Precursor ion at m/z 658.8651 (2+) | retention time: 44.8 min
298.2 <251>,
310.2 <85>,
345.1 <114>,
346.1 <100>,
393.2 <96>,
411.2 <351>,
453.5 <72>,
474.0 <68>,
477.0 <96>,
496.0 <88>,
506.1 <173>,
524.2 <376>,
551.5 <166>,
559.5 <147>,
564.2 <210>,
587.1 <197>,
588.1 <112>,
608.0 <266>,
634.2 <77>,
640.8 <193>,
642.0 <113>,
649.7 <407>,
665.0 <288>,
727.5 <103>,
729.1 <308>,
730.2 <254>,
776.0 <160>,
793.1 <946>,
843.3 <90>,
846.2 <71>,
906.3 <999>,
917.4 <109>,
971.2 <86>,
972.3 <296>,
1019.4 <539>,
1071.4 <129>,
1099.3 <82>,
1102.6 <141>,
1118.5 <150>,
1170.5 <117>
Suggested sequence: TPVLIQTSMGAAK, probability 0.99
PTMs: none
Molecular formula: C57H101N15O18S
Bond coverage: 10 of 12
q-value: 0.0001
Observed mass: 1315.716 Da
Stretches of unproven order: T1-P2, G10-A11
Identified fragments: b3 = 298.2, b4-H2O = 393.2, b4 = 411.2, y9++ = 453.5, y5 = 477.0, b5-H2O = 506.1, b5 = 524.2, y6 = 564.2, b6-H2O = 634.2, precursor-H2O++ = 649.7, y7 = 665.0, y8 = 793.1, y9 = 906.3, b9 = 971.2, y10 = 1019.4, b11 = 1099.3, y11 = 1118.5, b12 = 1170.5

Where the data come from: The digest was prepared with trypsin. Fragmentation by CID; spectra measured on Orbitrap Fusion Lumos. Fragment masses are of low resolution, good to about 0.5 m/z.